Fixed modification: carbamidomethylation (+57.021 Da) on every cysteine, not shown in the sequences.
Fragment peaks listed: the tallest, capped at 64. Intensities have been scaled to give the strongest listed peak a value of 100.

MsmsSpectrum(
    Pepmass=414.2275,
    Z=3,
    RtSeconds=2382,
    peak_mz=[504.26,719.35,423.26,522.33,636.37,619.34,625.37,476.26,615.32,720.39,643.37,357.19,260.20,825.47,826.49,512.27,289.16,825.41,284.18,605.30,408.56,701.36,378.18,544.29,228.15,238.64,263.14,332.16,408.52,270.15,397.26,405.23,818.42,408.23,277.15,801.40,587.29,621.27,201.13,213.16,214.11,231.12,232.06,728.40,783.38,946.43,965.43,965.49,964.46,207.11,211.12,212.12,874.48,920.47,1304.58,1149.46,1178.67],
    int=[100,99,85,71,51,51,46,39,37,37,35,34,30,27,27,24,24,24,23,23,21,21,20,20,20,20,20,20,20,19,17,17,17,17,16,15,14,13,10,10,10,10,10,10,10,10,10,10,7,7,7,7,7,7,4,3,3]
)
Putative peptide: AREFTNVYIK
Confidence: 99%
Modified residues: none; Formula: C57H89N15O16; Mass error: -0.4 ppm; Share of listed intensity explained: 51%; Backbone bonds with an ion: 7 of 9
Assigned peaks:
y2	260.20
y3	423.26
y4	522.33
y5	636.37
b2	228.15
b3	357.19
b4	504.26
b5	605.30
b6	719.35
b7	818.42
y5-NH3	619.34
y6-NH3	720.39
b5-H2O	587.29
b7-NH3	801.40
b8-NH3	964.46
prec-H2O 3+	408.23
prec-NH3 3+	408.56

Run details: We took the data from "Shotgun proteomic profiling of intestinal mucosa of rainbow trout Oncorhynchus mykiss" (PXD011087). The biological source of the sample is Oncorhynchus mykiss. The sample: material: posterior intestinal mucosa; treatment: Yersinia ruckeri biotype 1 (CSF007-82) bath exposure; time: 3 days post exposure; extract: FASP tryptic digest. Digested with trypsin. The mass spectrometer used for acquisition was TripleTOF 5600.